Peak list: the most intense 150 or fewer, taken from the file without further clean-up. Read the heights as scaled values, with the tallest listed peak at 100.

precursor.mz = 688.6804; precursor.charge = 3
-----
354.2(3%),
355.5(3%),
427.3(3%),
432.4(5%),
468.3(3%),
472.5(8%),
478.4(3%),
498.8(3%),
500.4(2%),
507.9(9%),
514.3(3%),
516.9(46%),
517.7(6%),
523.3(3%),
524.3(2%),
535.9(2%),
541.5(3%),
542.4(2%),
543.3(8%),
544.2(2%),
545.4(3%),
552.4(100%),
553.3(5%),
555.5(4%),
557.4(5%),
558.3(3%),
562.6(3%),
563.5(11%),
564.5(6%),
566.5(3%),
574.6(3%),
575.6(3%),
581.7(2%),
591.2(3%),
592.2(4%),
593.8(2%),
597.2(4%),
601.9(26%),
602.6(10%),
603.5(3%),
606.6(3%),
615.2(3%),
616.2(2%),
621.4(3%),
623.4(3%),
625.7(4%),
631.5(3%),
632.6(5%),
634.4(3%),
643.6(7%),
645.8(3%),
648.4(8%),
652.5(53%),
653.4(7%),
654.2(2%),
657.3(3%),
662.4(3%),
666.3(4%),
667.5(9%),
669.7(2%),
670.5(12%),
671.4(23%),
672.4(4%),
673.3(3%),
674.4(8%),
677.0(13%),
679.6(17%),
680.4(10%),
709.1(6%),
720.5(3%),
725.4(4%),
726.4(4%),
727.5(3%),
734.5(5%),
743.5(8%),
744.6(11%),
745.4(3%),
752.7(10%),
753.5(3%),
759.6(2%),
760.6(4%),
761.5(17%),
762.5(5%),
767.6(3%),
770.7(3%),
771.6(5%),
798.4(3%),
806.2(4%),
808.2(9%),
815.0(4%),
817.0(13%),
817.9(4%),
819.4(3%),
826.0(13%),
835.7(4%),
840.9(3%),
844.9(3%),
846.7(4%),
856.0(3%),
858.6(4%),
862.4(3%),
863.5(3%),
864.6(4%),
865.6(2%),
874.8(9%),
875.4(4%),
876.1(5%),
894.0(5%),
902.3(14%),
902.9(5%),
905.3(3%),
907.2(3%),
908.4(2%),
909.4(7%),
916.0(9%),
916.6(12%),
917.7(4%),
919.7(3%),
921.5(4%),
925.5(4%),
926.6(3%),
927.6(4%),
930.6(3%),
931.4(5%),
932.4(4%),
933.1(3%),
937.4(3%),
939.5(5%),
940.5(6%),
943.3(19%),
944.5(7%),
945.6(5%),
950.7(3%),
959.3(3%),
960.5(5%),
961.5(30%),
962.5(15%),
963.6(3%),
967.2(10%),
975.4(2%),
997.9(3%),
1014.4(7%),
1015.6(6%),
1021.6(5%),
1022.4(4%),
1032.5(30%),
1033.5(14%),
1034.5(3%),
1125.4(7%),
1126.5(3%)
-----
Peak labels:
y10 2+ 552.4
y12 2+ 652.5
y9 2+ or b10 2+ 516.9
y9 or b10 1032.5
b9 961.5
y11 2+ 601.9
b7 761.5
b9 13C 962.5
b17 2+ 902.3
y15 2+ 817.0
y14 2+ 752.7
b10-H2O 2+ or y9-H2O 2+ 507.9
b9-H2O 2+ 472.5
b6 648.4
b7 13C 762.5
b8 862.4
Ranked matches:
  GFNIESLTVAPTNDETLSR, probable
Chemical formula: C88H142N24O33
Theoretical neutral mass: 2063.0171 Da
Error: +1.1 ppm
Bond coverage: 7 of 18
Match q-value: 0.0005
Neutral mass: 2063.019 Da

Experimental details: Species in the dataset: Bathymodiolus thermophilus and Bathymodiolus azoricus. Sample details: material: gill tissue. Proteins were subjected to digestion with trypsin. Fragment tolerance: 0.5 m/z.